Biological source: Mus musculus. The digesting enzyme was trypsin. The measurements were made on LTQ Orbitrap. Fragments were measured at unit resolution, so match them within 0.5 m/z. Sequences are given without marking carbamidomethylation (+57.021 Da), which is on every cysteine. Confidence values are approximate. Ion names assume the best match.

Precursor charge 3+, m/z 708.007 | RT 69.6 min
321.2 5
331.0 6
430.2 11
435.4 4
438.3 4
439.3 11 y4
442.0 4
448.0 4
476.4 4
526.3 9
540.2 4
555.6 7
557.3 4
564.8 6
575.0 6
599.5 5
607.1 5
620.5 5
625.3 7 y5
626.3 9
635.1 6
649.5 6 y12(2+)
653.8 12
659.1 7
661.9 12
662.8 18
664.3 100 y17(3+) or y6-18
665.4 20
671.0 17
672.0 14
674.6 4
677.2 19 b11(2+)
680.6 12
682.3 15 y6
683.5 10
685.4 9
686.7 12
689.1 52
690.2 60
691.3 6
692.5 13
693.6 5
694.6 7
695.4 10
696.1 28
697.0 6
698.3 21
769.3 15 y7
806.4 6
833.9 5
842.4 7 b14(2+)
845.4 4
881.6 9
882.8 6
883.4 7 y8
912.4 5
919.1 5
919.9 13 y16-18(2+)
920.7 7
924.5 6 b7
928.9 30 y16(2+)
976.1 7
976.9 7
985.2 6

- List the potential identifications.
  MK[+6.0201]PWFEVGEENSGWSAQK[+6.0201]
Estimated probability: 99%

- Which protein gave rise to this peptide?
  General vesicular transport factor p115 (Uso1, Q9Z1Z0), residues 259 to 276.